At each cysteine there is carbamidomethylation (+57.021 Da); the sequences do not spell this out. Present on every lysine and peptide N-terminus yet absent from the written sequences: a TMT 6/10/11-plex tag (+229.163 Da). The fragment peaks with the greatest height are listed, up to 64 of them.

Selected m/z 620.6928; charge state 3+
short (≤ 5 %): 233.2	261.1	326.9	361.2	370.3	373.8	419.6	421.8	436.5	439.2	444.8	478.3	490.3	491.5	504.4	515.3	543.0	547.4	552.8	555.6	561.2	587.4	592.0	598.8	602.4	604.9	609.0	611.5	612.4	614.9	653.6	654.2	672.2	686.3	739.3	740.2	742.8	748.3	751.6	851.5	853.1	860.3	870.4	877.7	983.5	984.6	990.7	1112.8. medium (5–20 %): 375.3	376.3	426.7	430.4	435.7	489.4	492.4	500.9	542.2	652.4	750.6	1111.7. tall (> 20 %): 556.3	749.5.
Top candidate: WVHSMLQPYLK (99%)
Mass error: +1.7 ppm
Matched intensity: 74%
Cleavages seen: 6 of 10
Organism: Paratrimastix pyriformis
Observed mass: 1859.057 Da
Residues whose order the peaks leave open: W1-S4, P8-Y9
Peak annotations:
y1 376.3
y2 489.4
y4 749.5
y4^2 375.3
b4^2 370.3
b5 870.4
b5^2 435.7
b6 983.5
b6^2 492.4
b7 1111.7
b7^2 556.3
b9^2 686.3
b10^2 742.8
b5-H2O^2 426.7
b7-H2O^2 547.4
p-H2O^3 614.9
y2 isotope 490.3
y4 isotope 750.6
b6 isotope 984.6
b7 isotope 1112.8

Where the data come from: Species: Paratrimastix pyriformis. Recorded for this sample: material: cells; tmt channels: differential centrifugation subcellular fractions (LOPIT). Cleaved with trypsin. Acquisition details: instrument Orbitrap Fusion, fragmentation CID. Fragment tolerance: 0.5 m/z.